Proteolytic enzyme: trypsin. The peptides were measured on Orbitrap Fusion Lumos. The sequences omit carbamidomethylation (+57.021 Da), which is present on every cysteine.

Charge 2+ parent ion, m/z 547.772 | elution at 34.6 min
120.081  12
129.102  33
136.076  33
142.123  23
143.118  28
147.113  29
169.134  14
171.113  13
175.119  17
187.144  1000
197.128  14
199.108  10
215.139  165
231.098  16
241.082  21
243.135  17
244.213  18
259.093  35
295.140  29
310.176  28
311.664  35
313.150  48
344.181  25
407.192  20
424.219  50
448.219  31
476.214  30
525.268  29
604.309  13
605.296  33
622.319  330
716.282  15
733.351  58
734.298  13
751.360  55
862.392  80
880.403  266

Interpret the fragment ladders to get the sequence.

For precursor m/z 547.772 and charge 2+: neutral mass 1093.529 Da.

y ladder, starting at 19.018 for water plus a proton, read from the C-terminus:
y1 147.113: +128.095 = K
y2 310.176: +163.063 = Y
y3 424.219: +114.043 = N
y4 525.268: +101.049 = T
y5 622.319: +97.051 = P
y6 751.360: +129.041 = E
y7 880.403: +129.043 = E
Step from the final y ion to the whole peptide (MH+): 214.13 = maybe L/I + T; order not shown

Starting from a proton (1.007), the b series reads from the N-terminus:
b2 215.139: +214.132 = maybe L/I + T; order not shown
b3 344.181: +129.042 = E

Partial sequence: <214.132>EEPTNYK.

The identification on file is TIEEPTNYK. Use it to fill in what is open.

- TI: calculated 214.132, observed 214.132
Whole peptide: calculated 1093.529 Da, measured 1093.529.

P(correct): 0.99
Fragment assignments: y1-H2O (129.102); immonium Y (136.076); y1 (147.113); int. PT-CO (171.113); a2 (187.144); b2-H2O (197.128); int. PT (199.108); b2 (215.139); int. EE-CO (231.098); int. EE-H2O (241.082); int. IE (243.135); int. EE (259.093); int. PTN-H2O (295.140); y2 (310.176); y5++ (311.664); int. PTN (313.150); b3 (344.181); y3-NH3 (407.192); y3 (424.219); int. PTNY (476.214); y4 (525.268); y5-H2O (604.309); y5-NH3 (605.296); y5 (622.319); y6-H2O (733.351); y6 (751.360); y7-H2O (862.392); y7 (880.403)